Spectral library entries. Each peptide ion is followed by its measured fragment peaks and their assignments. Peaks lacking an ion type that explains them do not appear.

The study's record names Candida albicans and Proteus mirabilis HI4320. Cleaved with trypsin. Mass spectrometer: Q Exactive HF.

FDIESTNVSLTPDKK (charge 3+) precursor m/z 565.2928
120.081 999 imm. F
129.102 287 y1-H2O
130.086 77 y1-NH3
147.113 75 y1
171.076 59 internal-ST-H2O
173.129 103 internal-SL-CO
185.091 25 internal-PD-CO
186.123 42 internal-NV-CO
187.143 26 internal-LT-CO
189.086 29 internal-ST
197.128 25 internal-LT-H2O
201.123 273 internal-SL
213.086 102 internal-PD
214.119 29 internal-NV
215.139 143 internal-LT
216.097 57 internal-TN
229.118 61 internal-DI
235.107 148 a2
243.133 99 internal-IE
244.129 72 internal-DK
257.196 34 y2-H2O
263.102 158 b2
275.207 242 y2
341.180 217 internal-PDK
358.163 35 internal-DIE
376.185 28 b3
390.233 37 y3
402.194 33 internal-STNV
442.228 54 internal-TPDK
469.271 59 y4-H2O
487.287 329 y4
505.233 26 b4
588.335 116 y5
701.416 44 y6
788.447 184 y7
887.513 41 y8
1001.556 25 y9
Confidence: high

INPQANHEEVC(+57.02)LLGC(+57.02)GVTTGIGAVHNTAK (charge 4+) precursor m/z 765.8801
129.102 328 y1-H2O
130.087 205 y1-NH3
133.043 555 imm. C(cam)
147.113 331 y1
200.140 478 a2
201.123 322 y2-NH3
211.108 441 b2-NH3
218.150 258 y2
228.134 588 b2
275.080 243 internal-GC(+57.02)G
433.239 307 y4
552.295 244 y5-H2O
570.299 499 y5
669.369 276 y6
740.410 244 y7
797.428 999 y8
910.511 234 y9
967.525 481 y10
1033.450 156 b9
1068.575 425 y11
1132.546 187 b10
1169.620 490 y12
Confidence: high

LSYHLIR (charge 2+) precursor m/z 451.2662
136.076 995 imm. Y
158.093 202 y1-NH3
173.129 246 a2
175.119 999 y1
199.181 165 internal-LI-CO
201.124 103 b2
223.156 205 internal-HL-CO
227.177 67 internal-LI
251.149 301 internal-HL
269.677 176 y4++
271.176 109 y2-NH3
273.134 97 internal-YH-CO
288.204 281 y2
301.129 306 internal-YH
370.154 102 internal-SYH-H2O
384.260 117 y3-NH3
388.162 237 internal-SYH
401.288 995 y3
414.215 119 internal-YHL
501.246 148 b4
521.321 88 y4-NH3
538.347 798 y4
701.406 305 y5
788.443 544 y6
Confidence: high

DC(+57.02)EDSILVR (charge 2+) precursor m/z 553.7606
133.044 118 imm. C(cam)
158.092 190 y1-NH3
173.128 241 internal-SI-CO
175.119 999 y1
185.164 120 internal-LV-CO
199.180 243 internal-IL-CO
201.123 205 internal-SI
213.160 101 internal-LV
227.175 102 internal-IL
248.069 140 a2
257.160 201 y2-NH3
274.187 226 y2
276.065 273 b2
298.140 111 internal-DSI-H2O
314.098 142 internal-EDS-H2O
316.150 108 internal-DSI
332.111 75 internal-EDS
370.244 119 y3-NH3
387.271 420 y3
405.107 73 b3
500.357 184 y4
587.387 765 y5
702.413 724 y6
813.451 153 y7-H2O
831.456 679 y7
Confidence: high